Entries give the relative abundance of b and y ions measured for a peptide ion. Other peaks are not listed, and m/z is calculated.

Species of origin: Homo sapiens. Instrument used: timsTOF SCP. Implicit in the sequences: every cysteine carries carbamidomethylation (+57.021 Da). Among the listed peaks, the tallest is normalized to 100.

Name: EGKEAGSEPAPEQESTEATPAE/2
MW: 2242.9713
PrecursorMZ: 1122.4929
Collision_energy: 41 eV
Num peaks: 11
219.098 46 y2+
316.150 100 y3+
417.198 68 y4+
488.235 6 y5+
515.246 24 b5+
572.267 14 b6+
617.278 23 y6+
659.299 18 b7+
788.342 6 b8+
956.432 11 b10+
1288.554 12 y12+

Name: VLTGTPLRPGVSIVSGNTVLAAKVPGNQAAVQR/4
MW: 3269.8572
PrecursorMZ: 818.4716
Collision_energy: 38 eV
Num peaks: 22
371.229 56 b4+
470.752 100 y9++
472.277 58 b5+
520.286 42 y10++
544.320 19 y5+
546.332 33 b11++
569.329 97 b6+
619.852 54 y12++
655.370 48 y13++
672.379 39 y6+
682.413 35 b7+
711.912 49 y14++
811.970 66 y16++
838.515 34 b8+
843.443 87 y8+
940.496 39 y9+
941.019 37 y19++
990.553 39 y20++
1039.564 39 y10+
1091.657 26 b11+
1168.656 8 y24++
1178.689 22 b12+

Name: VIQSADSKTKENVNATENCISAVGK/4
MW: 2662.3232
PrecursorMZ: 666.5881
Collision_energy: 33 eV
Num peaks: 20
204.134 52 y2+
303.203 31 y3+
367.697 68 y7++
428.250 48 b4+
461.272 100 y5+
499.287 51 b5+
539.763 80 y10++
574.356 43 y6+
614.314 44 b6+
651.338 42 b12++
701.346 39 b7+
734.387 15 y7+
757.894 24 b14++
793.413 18 b15++
848.429 48 y8+
908.458 15 b17++
930.489 48 b9+
965.479 46 b18++
977.472 47 y9+
1078.520 26 y10+

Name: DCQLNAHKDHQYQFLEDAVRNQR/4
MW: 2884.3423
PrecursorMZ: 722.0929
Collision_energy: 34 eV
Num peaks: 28
276.065 55 b2+
303.178 66 y2+
372.217 88 y6++
404.123 65 b3+
417.220 34 y3+
429.731 49 y7++
484.224 76 b8++
494.252 100 y8++
517.208 56 b4+
550.794 93 y9++
610.267 71 b10++
624.328 72 y10++
674.297 66 b11++
688.357 42 y11++
702.288 45 b6+
743.427 20 y6+
755.828 57 b12++
769.889 63 y12++
819.858 42 b13++
833.918 56 y13++
858.454 17 y7+
893.392 8 b14++
902.448 32 y14++
967.441 8 b8+
1082.468 44 b9+
1128.057 34 y18++
1185.078 18 y19++
1247.649 18 y10+

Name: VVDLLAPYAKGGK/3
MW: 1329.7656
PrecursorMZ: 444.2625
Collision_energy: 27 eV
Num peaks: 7
360.706 96 y7++
389.251 24 y4+
452.766 74 y9++
460.288 77 y5+
566.822 72 y11++
720.404 100 y7+
791.441 31 y8+

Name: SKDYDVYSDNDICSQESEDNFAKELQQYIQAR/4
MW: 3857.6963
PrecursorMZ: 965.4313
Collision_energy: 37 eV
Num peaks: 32
331.161 85 b3+
374.215 45 y3+
479.711 68 b8++
487.299 31 y4+
494.225 69 b4+
537.225 51 b9++
594.246 62 b10++
609.251 62 b5+
638.854 59 y10++
650.362 65 y5+
651.760 80 b11++
674.373 77 y11++
708.302 60 b12++
708.320 62 b6+
778.421 53 y6+
788.317 94 b13++
804.928 58 y13++
831.833 43 b14++
862.442 86 y14++
871.383 52 b7+
895.862 100 b15++
906.479 10 y7+
970.479 85 y16++
1003.900 58 b17++
1035.000 51 y17++
1099.030 73 y18++
1142.546 60 y19++
1148.606 35 y9+
1187.485 10 b10+
1222.561 37 y20++
1256.490 71 b21++
1302.512 90 b11+

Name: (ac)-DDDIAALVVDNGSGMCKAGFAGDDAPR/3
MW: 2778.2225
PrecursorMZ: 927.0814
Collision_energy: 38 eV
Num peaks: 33
272.172 11 y2+
273.072 17 b2+
343.209 48 y3+
388.099 53 b3+
458.236 18 y4+
501.183 100 b4+
552.775 22 y11++
572.220 79 b5+
573.263 10 y5+
630.284 19 y6+
632.791 14 y12++
643.257 83 b6+
698.311 19 y13++
701.321 14 y7+
726.822 18 y14++
756.341 40 b7+
770.338 14 y15++
798.848 19 y16++
848.390 6 y8+
855.409 47 b8+
855.870 18 y17++
905.411 20 y9+
913.383 27 y18++
954.478 11 b9+
962.917 13 y19++
976.448 11 y10+
1012.452 13 y20++
1068.994 25 y21++
1069.505 25 b10+
1104.512 6 y22++
1104.543 7 y11+
1140.031 17 y23++
1395.614 10 y13+

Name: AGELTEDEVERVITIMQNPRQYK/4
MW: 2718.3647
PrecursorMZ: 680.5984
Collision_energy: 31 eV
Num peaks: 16
258.108 100 b3+
310.176 45 y2+
371.193 48 b4+
403.219 70 y6++
472.240 18 b5+
532.769 82 y8++
589.311 41 y9++
615.286 62 b11++
639.835 64 y10++
691.389 81 y5+
696.377 49 y11++
805.432 42 y6+
933.490 67 y7+
1002.538 42 y16++
1060.052 34 y17++
1064.531 12 y8+

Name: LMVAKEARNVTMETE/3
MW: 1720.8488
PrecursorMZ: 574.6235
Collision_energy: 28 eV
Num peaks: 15
245.132 90 b2+
249.108 100 y2+
344.200 56 b3+
378.151 48 y3+
415.237 46 b4+
507.282 75 b9++
556.816 47 b10++
607.340 49 b11++
672.375 50 b6+
737.381 96 b13++
739.369 54 y13++
743.412 7 b7+
787.905 33 b14++
899.513 30 b8+
1179.531 41 y10+

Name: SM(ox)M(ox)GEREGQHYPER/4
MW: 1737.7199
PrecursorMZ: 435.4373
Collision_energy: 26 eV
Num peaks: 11
304.162 24 y2+
351.172 30 y5++
401.214 100 y3+
455.673 57 b8++
519.703 42 b9++
564.278 20 y4+
586.284 35 y9++
679.316 23 y11++
701.337 19 y5+
886.417 17 y7+
910.339 24 b8+

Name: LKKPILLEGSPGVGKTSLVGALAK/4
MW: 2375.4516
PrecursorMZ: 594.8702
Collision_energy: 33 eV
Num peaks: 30
218.150 65 y2+
242.186 62 b2+
331.234 81 y3+
370.281 43 b3+
402.271 11 y4+
459.293 58 y5+
467.334 47 b4+
494.314 81 y10++
522.824 63 y11++
558.361 69 y6+
580.418 80 b5+
600.869 93 y13++
649.396 57 y14++
666.916 40 b13++
671.445 49 y7+
692.912 71 y15++
693.502 54 b6+
695.427 43 b14++
721.422 100 y16++
758.477 61 y8+
759.474 81 b15++
785.944 67 y17++
806.586 67 b7+
842.486 69 y18++
859.525 49 y9+
935.629 31 b8+
987.620 47 y10+
992.650 55 b9+
1044.641 37 y11+
1200.731 11 y13+